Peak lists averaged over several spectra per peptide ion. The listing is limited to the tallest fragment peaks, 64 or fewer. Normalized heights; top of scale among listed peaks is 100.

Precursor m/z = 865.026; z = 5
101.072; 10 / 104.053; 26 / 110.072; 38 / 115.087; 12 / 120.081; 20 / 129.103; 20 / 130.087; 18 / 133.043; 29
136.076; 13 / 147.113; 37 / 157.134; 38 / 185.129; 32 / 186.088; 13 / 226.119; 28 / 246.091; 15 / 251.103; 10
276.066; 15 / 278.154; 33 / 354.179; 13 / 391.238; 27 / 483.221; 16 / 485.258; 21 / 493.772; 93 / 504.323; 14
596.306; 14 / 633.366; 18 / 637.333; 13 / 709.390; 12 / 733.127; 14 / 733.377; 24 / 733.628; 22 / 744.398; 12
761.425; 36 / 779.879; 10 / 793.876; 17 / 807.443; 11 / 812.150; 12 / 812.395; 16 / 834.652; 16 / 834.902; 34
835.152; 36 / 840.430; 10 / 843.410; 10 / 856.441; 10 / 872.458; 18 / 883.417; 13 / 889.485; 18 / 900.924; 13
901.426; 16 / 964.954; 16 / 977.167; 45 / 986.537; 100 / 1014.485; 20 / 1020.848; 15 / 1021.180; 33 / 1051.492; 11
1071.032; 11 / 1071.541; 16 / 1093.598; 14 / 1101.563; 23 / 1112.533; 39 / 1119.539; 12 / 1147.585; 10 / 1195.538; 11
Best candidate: ALLDSHGLSYGMFGHVDAGVLHVRPALDMC[+57.0215]DPQQEILMK
Match confidence: almost certain
Source protein: D-2-hydroxyglutarate dehydrogenase (ydiJ, P77748) | Species: Escherichia coli | Order not shown by the fragments: A1-L2, L3-H6, G7-L8, S9-H15, A18-G19, H22-D28
Peak identities:
imm(Q): 101.07
imm(M): 104.05
imm(H): 110.07
imm(F): 120.08
y1-H2O: 129.10
y1-NH3: 130.09
imm(C(cam)): 133.04
imm(Y): 136.08
y1: 147.11
a2: 157.13
b2: 185.13
internal-PQ: 226.12
internal-SY: 251.10
internal-C[+57.0215]D: 276.07
y2: 278.15
internal-PQQ: 354.18
y3: 391.24
internal-PQQE: 483.22
y8-NH3++: 485.26
y8++: 493.77
y4: 504.32
internal-PQQEI: 596.31
y5: 633.37
b6: 637.33
internal-PQQEIL: 709.39
y6-NH3: 744.40
y6: 761.43
b15++: 793.88
b8: 807.44
b16++: 843.41
y7-NH3: 872.46
y7: 889.49
b17++: 900.92
b17++ iso1: 901.43
b19++: 964.95
b28+++: 977.17
y8: 986.54
b20++: 1014.49
b29+++: 1020.85
b29+++ iso1: 1021.18
b21++: 1071.03
b21++ iso1: 1071.54
y9: 1101.56
b31+++: 1112.53
y19++: 1147.59

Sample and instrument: This one is from Escherichia coli. Dissociation method: HCD.